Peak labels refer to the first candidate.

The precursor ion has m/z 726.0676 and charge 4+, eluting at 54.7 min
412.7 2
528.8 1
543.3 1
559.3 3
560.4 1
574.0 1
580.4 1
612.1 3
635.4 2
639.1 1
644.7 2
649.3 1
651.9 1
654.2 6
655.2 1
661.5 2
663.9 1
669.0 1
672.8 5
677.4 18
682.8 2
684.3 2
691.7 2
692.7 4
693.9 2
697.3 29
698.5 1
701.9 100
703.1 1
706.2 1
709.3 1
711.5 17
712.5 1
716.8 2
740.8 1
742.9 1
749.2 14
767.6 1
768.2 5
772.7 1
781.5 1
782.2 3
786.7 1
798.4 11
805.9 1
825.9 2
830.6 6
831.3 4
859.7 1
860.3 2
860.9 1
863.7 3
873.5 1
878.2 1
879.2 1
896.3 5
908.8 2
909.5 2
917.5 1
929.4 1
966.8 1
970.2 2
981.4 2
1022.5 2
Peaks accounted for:
y12(2+)	711.5
y13(2+)	768.2
b8	970.2
b13(2+)	798.4
b11-H3PO4(2+)	635.4
b12-H3PO4(2+)	691.7
b13-H3PO4(2+) or y19-H2O(3+)	749.2
precursor-H3PO4(4+)	701.9
Top hit: KS[Phospho]PVFSDEDS[Phospho]DLDFDIGKLEQQTK [45%]; KSPVFS[Phospho]DEDS[Phospho]DLDFDIGKLEQQTK [40%]; something unlisted [15%]
The peaks do not settle the modification site.
Protein: U3 small nucleolar ribonucleoprotein protein MPP10 (Mphosph10, Q810V0) | Residues: 163-186 | Organism: Mus musculus

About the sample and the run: The sample originates from Mus musculus. Sample details: run type: fraction series; material: testis; extract: phosphopeptides, SCX-IMAC enrichment; fraction: 9. Enzymatic digestion was performed using trypsin. The fragmentation method was CID, and the measurements were made on LTQ Orbitrap. The fragment scans are low resolution (about ±0.5 m/z).